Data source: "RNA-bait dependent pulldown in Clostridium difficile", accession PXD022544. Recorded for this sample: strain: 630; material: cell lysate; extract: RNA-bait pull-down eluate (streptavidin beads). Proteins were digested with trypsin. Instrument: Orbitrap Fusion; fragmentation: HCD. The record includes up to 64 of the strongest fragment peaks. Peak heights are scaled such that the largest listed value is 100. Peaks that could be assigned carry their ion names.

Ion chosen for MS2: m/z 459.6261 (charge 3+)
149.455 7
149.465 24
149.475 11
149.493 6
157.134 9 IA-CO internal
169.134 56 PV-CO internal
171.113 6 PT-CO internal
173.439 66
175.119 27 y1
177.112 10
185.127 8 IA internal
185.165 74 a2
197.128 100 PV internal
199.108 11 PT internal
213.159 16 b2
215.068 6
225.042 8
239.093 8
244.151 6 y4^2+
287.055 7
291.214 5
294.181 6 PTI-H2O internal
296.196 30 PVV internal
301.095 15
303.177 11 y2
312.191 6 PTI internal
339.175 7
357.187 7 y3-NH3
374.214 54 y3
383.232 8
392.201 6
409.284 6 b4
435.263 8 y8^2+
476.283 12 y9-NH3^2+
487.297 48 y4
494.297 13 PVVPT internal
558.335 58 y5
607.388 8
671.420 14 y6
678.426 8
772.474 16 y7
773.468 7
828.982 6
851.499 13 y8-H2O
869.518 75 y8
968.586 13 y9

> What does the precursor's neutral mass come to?
1375.856 Da. Working: subtract the proton mass 1.00728 from the m/z, then multiply by 3.

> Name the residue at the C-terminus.
R (arginine).

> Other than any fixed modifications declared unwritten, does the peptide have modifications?
No modifications to list.

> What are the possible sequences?
VIPVVPTIALAQR, almost certain, 99%